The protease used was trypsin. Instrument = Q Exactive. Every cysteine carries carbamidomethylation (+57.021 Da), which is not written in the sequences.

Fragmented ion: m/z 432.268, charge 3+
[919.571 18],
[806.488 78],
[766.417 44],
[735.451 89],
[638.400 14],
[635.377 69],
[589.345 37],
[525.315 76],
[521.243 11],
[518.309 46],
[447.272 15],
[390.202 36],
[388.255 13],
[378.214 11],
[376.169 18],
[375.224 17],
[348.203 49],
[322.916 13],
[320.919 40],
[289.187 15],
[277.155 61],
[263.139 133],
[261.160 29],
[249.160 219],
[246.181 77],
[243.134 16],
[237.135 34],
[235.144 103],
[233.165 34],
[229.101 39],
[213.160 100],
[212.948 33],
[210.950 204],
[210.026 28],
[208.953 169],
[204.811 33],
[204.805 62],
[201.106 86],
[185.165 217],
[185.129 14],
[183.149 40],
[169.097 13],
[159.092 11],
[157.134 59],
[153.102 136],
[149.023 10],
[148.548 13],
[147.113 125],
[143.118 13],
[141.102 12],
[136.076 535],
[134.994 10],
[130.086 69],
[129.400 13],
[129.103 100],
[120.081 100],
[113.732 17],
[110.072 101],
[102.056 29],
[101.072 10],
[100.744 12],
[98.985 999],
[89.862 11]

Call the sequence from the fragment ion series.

Precursor m/z = 432.268, charge = 3+, neutral mass = 1293.782 Da.

y ladder, read from the C-terminal end, beginning with water plus a proton (19.018):
y1 147.113: +128.095 = K
y3 289.187: +142.074 = maybe A + A
y4 388.255: +99.068 = V
y5 525.315: +137.060 = H
y6 638.400: +113.085 = L/I
y7 735.451: +97.051 = P
y8 806.488: +71.037 = A
y9 919.571: +113.083 = L/I
Step from the final y ion to the whole peptide (MH+): 375.22 = residues not identified by this step

Sequence with mass gaps: <375.22>LAPLHV<142.074>K. Read L as L or I.

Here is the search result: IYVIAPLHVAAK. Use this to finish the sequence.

- IYV: calculated 375.216, observed 375.22
- AA: calculated 142.074, observed 142.074
Its calculated mass is 1293.781 Da, and the precursor gives 1293.782.

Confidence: 0.99
Interpreted peaks:
m/z 110.072: imm. H
m/z 129.103: y1-H2O+
m/z 130.086: y1-NH3+
m/z 136.076: imm. Y
m/z 147.113: y1+
m/z 249.160: a2+
m/z 277.155: b2+
m/z 289.187: y3+
m/z 348.203: PLH internal
m/z 388.255: y4+
m/z 447.272: PLHV internal
m/z 518.309: PLHVA internal
m/z 525.315: y5+
m/z 589.345: PLHVAA internal
m/z 638.400: y6+
m/z 735.451: y7+
m/z 806.488: y8+
m/z 919.571: y9+